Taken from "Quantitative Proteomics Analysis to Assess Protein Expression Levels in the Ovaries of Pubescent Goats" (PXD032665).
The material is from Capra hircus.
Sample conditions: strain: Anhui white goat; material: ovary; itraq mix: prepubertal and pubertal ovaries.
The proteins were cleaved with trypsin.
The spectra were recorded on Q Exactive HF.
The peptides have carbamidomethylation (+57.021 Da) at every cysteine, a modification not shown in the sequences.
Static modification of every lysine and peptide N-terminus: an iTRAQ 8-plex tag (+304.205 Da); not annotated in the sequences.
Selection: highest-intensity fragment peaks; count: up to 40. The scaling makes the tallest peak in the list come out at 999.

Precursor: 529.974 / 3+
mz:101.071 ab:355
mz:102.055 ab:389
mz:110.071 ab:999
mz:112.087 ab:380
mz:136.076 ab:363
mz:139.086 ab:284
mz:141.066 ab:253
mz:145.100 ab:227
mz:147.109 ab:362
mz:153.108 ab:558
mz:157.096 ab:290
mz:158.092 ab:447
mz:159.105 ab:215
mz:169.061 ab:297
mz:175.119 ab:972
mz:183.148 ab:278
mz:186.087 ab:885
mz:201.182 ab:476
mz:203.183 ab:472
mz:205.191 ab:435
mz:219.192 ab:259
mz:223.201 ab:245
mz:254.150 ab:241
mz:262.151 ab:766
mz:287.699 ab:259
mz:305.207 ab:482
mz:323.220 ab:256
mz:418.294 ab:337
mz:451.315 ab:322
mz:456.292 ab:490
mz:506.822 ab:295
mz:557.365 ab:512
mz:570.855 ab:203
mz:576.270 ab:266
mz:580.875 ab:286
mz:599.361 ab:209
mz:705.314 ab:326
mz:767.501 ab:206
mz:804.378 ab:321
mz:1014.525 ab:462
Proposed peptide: LRPLVEQGQ[+0.9840]SR
Assignment confidence: 98%
Alternative assignments: none
PTMs: deamidation on Q9; Calculated mass: 1586.9047 Da; Bond coverage: 9 of 10; Order not fixed by the main ion series: P3-L4
Explained peaks: Imm-Q (101.071) | Imm-E (102.055) | Imm-R-NH3 (112.087) | y1-NH3 (158.092) | y1 (175.119) | y2 (262.151) | b2^2 (287.699) | b1 (418.294) | b6^2 (506.822) | b2-NH3 (557.365) | b7^2 (570.855) | y5 (576.270) | b8^2 (599.361) | y6 (705.314) | b4-NH3 (767.501) | y7 (804.378) | y9 (1014.525)